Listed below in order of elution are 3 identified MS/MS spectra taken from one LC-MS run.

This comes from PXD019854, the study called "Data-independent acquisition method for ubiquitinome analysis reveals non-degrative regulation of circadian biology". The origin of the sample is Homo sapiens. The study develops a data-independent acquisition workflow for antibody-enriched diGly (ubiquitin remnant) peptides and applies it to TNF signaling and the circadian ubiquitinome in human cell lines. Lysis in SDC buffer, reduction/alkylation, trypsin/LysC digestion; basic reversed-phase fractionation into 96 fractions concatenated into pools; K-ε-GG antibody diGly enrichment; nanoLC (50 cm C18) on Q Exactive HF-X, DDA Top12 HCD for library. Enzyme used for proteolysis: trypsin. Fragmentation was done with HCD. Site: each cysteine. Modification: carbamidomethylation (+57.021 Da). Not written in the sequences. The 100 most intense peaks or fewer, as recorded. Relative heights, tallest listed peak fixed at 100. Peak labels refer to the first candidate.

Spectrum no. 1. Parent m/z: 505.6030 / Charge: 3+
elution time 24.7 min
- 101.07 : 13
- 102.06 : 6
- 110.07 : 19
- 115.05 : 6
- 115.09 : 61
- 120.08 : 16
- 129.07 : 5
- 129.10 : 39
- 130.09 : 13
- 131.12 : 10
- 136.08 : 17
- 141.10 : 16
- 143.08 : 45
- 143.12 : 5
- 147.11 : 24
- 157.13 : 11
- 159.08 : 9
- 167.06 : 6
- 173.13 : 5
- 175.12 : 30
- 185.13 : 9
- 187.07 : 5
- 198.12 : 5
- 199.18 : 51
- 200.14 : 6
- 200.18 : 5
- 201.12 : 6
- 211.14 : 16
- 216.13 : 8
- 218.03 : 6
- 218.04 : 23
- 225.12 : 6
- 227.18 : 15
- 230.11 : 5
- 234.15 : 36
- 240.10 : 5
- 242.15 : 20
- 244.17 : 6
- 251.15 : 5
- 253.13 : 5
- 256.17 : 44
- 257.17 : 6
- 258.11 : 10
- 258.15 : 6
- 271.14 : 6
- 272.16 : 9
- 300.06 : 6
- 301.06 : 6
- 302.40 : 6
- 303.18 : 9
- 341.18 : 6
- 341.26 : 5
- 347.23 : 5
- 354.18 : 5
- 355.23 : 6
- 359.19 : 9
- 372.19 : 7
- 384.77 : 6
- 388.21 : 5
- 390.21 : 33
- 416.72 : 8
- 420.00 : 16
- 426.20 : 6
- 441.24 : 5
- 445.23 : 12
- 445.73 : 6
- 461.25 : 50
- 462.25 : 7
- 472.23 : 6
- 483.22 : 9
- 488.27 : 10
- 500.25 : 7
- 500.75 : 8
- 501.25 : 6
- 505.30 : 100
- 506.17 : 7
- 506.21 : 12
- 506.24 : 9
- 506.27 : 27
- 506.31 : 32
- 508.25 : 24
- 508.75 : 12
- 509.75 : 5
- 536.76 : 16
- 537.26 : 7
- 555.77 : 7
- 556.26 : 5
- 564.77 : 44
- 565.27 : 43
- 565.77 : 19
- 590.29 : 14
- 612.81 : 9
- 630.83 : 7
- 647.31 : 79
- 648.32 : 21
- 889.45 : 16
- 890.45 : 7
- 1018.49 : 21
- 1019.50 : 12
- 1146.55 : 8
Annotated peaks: y1+ +R (175.12), y2+ +Q (303.18), y3+ +S (390.21), y4+ +A (461.25), y5+ +E (590.29), y6+ +G (647.31), y7+ +K(+114.04) (889.45), y7++ (445.23), y8+ +E (1018.49), y9+ +Q (1146.55), b2+ +AA (143.08), b3+ +L (256.17), y8-H2O++ (500.75), y9-H2O++ (564.77), a2+ (115.09), int GEA-H2O (240.10), int GEA (258.11), int LIQ (355.23), int QEK(+114.04) (500.25), imm Q (101.07), imm E (102.06), b3+ iso1 (257.17), y7++ iso1 (445.73), y4+ iso1 (462.25), y8-H2O++ iso1 (501.25), y9-H2O++ iso1 (565.27), y9-H2O++ iso2 (565.77), y6+ iso1 (648.32), y7+ iso1 (890.45), y8+ iso1 (1019.50)
Best match: AALIQEK(+114.04)GEASQR
Estimated probability: 99%
Calculated monoisotopic mass: 1513.7849 Da
Precursor error: +1.5 ppm
Share of listed intensity explained: 43%
Bond coverage: 11 of 12
Protein's organism: Homo sapiens
Peptide ends: one end was not made by the enzyme

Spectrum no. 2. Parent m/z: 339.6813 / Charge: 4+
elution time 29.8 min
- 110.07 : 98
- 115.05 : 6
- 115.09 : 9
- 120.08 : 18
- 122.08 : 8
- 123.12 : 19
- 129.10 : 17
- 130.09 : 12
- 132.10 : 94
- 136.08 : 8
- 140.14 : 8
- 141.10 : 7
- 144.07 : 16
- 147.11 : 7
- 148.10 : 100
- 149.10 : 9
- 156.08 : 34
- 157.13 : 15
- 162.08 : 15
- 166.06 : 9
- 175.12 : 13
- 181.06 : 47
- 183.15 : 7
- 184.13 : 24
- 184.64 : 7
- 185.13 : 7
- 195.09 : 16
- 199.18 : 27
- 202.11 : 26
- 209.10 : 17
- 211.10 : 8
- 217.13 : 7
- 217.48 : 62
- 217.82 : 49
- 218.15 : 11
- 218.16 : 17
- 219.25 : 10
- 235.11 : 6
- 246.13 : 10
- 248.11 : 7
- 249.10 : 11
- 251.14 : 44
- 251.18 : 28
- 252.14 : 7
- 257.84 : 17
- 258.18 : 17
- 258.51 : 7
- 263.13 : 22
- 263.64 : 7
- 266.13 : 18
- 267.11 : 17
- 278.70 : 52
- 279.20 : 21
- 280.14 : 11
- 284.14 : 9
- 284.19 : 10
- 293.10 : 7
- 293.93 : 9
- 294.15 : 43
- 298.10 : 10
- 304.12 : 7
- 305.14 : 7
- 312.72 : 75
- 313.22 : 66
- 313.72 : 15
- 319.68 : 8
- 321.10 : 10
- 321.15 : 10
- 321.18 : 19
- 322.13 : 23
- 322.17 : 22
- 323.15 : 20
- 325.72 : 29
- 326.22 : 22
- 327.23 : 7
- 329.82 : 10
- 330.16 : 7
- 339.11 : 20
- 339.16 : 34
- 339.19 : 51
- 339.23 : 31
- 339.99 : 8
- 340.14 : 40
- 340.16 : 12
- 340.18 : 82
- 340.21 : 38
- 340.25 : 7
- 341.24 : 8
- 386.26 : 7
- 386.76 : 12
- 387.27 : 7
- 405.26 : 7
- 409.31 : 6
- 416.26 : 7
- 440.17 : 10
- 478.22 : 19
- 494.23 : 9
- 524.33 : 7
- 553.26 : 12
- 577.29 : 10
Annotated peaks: y1+ +H (156.08), y2+ +Q (284.14), y3++ +H (211.10), y4+ +G (478.22), y5+ +V (577.29), y8++ +HCI (494.23), y8+++ (329.82), y2-H2O+ (266.13), y2-NH3+ (267.11), a2+ (199.18), imm H (110.07), y8+++ iso1 (330.16)
Best match: LLAAHCIVGHQH
Estimated probability: 95%
Calculated monoisotopic mass: 1354.6928 Da
Precursor error: +2.4 ppm
Share of listed intensity explained: 13%
Bond coverage: 6 of 11
Protein's organism: Homo sapiens
Peptide ends: one end was not made by the enzyme

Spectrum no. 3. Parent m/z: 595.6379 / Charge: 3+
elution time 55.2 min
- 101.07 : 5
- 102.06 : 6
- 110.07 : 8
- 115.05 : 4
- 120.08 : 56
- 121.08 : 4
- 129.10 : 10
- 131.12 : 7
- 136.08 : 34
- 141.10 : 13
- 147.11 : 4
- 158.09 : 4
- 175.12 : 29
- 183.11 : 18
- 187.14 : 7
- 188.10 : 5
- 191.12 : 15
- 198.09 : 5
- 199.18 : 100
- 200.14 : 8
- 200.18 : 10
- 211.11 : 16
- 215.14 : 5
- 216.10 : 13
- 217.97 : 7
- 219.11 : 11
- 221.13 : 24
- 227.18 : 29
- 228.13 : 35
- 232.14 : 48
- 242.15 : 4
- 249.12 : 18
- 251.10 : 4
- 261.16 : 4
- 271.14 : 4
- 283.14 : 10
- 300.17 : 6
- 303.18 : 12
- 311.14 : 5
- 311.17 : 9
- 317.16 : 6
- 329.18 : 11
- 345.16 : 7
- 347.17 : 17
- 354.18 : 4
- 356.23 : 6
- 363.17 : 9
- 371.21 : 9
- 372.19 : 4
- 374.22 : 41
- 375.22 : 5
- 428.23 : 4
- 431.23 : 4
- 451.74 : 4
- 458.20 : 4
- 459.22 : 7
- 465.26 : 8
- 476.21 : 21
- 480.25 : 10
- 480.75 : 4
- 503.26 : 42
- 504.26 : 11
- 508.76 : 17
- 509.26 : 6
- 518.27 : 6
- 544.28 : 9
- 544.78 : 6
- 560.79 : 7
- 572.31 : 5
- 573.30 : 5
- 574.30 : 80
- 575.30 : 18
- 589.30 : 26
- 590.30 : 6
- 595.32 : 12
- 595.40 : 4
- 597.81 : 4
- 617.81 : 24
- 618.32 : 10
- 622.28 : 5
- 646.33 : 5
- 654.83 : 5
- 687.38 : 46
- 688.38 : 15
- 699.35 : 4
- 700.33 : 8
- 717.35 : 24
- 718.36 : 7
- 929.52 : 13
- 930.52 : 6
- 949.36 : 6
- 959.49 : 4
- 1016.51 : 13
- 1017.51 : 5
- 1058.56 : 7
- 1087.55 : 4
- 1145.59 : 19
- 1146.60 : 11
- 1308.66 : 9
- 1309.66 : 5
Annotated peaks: y1+ +R (175.12), y2+ +Q (303.18), y3+ +A (374.22), y4+ +E (503.26), y5+ +A (574.30), y6+ +L (687.38), y7+ +K(+114.04) (929.52), y7++ (465.26), y8+ +E (1058.56), y9+ +S (1145.59), y9++ (573.30), y10+ +Y (1308.66), y10++ (654.83), b2+ +IN (228.13), b3+ +T (329.18), y1-NH3+ (158.09), b2-NH3+ (211.11), b3-H2O+ (311.17), b4-NH3+ (459.22), b5-NH3+ (622.28), a2+ (200.14), precursor-H2O+++ (589.30), int NT-CO (188.10), int NT-H2O (198.09), int NT (216.10), int TF-CO (221.13), int TF (249.12), int YS (251.10), int FY-CO (283.14), int FY (311.14), int NTF-H2O (345.16), int EK(+114.04)-H2O (354.18), int K(+114.04)L (356.23), int NTF (363.17), int EK(+114.04) (372.19), int SEK(+114.04)L (572.31), imm Q (101.07), imm E (102.06), imm F (120.08), imm Y (136.08), imm F iso1 (121.08), y3+ iso1 (375.22), y4+ iso1 (504.26), y5+ iso1 (575.30), y6+ iso1 (688.38), y7+ iso1 (930.52), y9+ iso1 (1146.60), y10+ iso1 (1309.66)
Best match: INTFYSEK(+114.04)LAEAQR as its M+1 isotope
Estimated probability: 99%
Calculated monoisotopic mass: 1782.8901 Da
Share of listed intensity explained: 55%
Bond coverage: 12 of 13
Protein's organism: Homo sapiens